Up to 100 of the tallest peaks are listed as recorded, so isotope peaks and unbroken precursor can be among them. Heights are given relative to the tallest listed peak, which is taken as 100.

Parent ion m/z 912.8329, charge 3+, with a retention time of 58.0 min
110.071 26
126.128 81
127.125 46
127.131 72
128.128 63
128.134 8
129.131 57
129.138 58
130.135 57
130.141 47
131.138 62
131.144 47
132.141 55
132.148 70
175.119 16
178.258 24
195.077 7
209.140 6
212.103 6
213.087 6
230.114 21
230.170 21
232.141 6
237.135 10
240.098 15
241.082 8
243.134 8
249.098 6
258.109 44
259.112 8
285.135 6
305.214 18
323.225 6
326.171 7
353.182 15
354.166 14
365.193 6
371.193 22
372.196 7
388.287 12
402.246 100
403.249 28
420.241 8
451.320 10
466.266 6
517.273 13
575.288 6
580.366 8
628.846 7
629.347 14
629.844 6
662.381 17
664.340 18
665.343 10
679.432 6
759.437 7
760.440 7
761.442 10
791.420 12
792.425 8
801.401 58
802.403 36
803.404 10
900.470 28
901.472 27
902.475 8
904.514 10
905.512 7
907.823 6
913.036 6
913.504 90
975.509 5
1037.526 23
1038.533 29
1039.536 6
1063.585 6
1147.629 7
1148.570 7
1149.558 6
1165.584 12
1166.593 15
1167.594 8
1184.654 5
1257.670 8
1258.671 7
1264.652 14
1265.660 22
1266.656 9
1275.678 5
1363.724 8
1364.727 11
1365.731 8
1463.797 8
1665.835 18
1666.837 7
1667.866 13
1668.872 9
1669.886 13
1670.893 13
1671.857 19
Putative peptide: QEILENK[+304.2071]DVVVQHVHFDGLGR
Est. probability: 99%
Alternative assignments: none close
PTMs: a TMTpro tag on K7 | Chemical formula: C115[13C]7H195N33[15N]2O36 | Theoretical neutral mass: 2735.4680 Da | Mass error: +3.3 ppm | Share of listed intensity explained: 77% | Bonds covered: 13 of 20 | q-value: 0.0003 | Order not shown by the fragments: Q1-E2, L4-V9, G18-L19
Ion assignments:
imm(H)	110.071
reporter	126.128
reporter	127.125
reporter	127.131
reporter	128.128
reporter	128.134
reporter	129.131
reporter	129.138
reporter	130.135
reporter	130.141
reporter	131.138
reporter	131.144
reporter	132.141
reporter	132.148
y1	175.119
int HV-28	209.140
a2	230.114
y2	232.141
int HV	237.135
b2-18	240.098
b2-17	241.082
int EI	243.134
b2	258.109
b2 isotope	259.112
int HF	285.135
whole tag	305.214
b3-18	353.182
b3-17	354.166
int VQH	365.193
b3	371.193
b3 isotope	372.196
y4	402.246
y4 isotope	403.249
b4-18	466.266
y5	517.273
b8-18^2	628.846
int NK[+304.2071]D	662.381
y6	664.340
y6 isotope	665.343
int ENK[+304.2071]D	791.420
int ENK[+304.2071]D isotope	792.425
y7	801.401
y7 isotope	802.403
y7 2nd isotope	803.404
y8	900.470
y8 isotope	901.472
y8 2nd isotope	902.475
y9	1037.526
y9 isotope	1038.533
y9 2nd isotope	1039.536
y10-17	1148.570
y10	1165.584
y10 isotope	1166.593
y10 2nd isotope	1167.594
b8-17	1257.670
b8-17 isotope	1258.671
y11	1264.652
y12	1363.724
y12 isotope	1364.727
y12 2nd isotope	1365.731

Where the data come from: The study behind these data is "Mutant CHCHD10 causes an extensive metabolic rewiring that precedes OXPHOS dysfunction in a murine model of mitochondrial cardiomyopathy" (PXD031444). The biological material was derived from Mus musculus. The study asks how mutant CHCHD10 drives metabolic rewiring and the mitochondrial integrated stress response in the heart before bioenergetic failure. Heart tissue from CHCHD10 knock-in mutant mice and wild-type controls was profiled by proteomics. Conditions of this sample: material: heart. The proteins were cleaved with trypsin. Recorded with HCD fragmentation (instrument: Orbitrap Fusion Lumos).